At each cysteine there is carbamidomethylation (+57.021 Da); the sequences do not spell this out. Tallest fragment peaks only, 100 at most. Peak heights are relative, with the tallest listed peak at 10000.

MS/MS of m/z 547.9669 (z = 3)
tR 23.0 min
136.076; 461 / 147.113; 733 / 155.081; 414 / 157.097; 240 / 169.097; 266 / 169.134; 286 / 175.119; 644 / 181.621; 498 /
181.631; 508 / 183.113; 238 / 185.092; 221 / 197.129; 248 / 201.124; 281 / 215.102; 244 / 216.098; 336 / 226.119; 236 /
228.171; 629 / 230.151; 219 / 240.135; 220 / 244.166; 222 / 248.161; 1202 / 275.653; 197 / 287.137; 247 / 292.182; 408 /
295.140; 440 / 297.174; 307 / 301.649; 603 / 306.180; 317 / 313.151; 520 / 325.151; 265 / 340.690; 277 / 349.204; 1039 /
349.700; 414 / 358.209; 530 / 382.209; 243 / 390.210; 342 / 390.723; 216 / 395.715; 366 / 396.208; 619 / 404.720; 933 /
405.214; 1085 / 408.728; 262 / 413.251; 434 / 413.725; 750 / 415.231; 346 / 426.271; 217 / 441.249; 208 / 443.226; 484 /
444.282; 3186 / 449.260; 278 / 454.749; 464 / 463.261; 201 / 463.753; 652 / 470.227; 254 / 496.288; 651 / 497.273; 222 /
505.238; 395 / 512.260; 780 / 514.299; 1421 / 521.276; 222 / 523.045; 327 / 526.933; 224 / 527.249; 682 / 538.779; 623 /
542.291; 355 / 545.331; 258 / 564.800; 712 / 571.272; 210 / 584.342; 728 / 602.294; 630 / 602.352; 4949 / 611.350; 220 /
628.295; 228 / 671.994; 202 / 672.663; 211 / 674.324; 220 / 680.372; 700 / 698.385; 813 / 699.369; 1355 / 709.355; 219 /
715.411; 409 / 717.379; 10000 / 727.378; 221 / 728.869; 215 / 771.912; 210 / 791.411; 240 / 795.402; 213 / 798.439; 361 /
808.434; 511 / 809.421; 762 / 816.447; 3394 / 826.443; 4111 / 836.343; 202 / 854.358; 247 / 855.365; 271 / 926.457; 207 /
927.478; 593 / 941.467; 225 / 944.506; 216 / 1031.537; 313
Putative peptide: VKANTPSQVN[+0.9840]GTPVTK (99%)
Chemical formula: C70H120N20O25; Theoretical neutral mass: 1640.8733 Da; Error: +3.4 ppm; Backbone bonds with an ion: 13 of 15; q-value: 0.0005
Identified fragments:
- 147.113: y1
- 157.097: internal PS-CO
- 169.134: internal PV-CO
- 183.113: internal VT-H2O
- 185.092: internal PS
- 197.129: internal PV
- 201.124: internal VT
- 215.102: internal VN[+0.9840]
- 216.098: internal NT
- 228.171: b2
- 230.151: y2-H2O
- 248.161: y2
- 287.137: internal ANT
- 295.140: internal NTP-H2O
- 297.174: b6-H2O^2
- 306.180: b6^2
- 313.151: internal NTP
- 340.690: b7-H2O^2
- 349.700: b7^2
- 404.720: b8-H2O^2
- 405.214: b8-NH3^2
- 408.728: y8^2
- 413.251: b4
- 413.725: b8^2
- 415.231: internal KANT
- 426.271: y4-H2O
- 444.282: y4
- 454.749: b9-NH3^2
- 463.261: b9^2
- 463.753: y9-H2O^2
- 496.288: b5-H2O
- 497.273: b5-NH3
- 512.260: b10-NH3^2
- 514.299: b5
- 527.249: internal PSQVN[+0.9840]
- 542.291: p-NH3^3
- 545.331: y5
- 564.800: y11^2
- 584.342: y6-H2O
- 602.352: y6
- 611.350: b6
- 680.372: b7-H2O
- 698.385: b7
- 699.369: y7-H2O
- 717.379: y7
- 771.912: y15^2
- 798.439: y8-H2O
- 808.434: b8-H2O
- 809.421: b8-NH3
- 816.447: y8
- 826.443: b8
- 927.478: y9-NH3
- 944.506: y9
- 1031.537: y10

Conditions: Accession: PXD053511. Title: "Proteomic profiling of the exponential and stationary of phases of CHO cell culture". The analysed material came from Cricetulus griseus. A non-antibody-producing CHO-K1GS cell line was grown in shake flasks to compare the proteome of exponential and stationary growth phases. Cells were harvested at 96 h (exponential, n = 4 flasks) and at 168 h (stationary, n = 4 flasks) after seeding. Recorded for this sample: strain: CHO-K1GS (non-antibody producing); material: cell pellet; medium: CD FortiCHO with 4 mM L-glutamine; treatment: cycloheximide before harvest; dose: 100 µg/ml for 5 min; time: 96 h (exponential phase). Proteins were cut into peptides with trypsin. Spectra from Orbitrap Eclipse, fragmentation method HCD.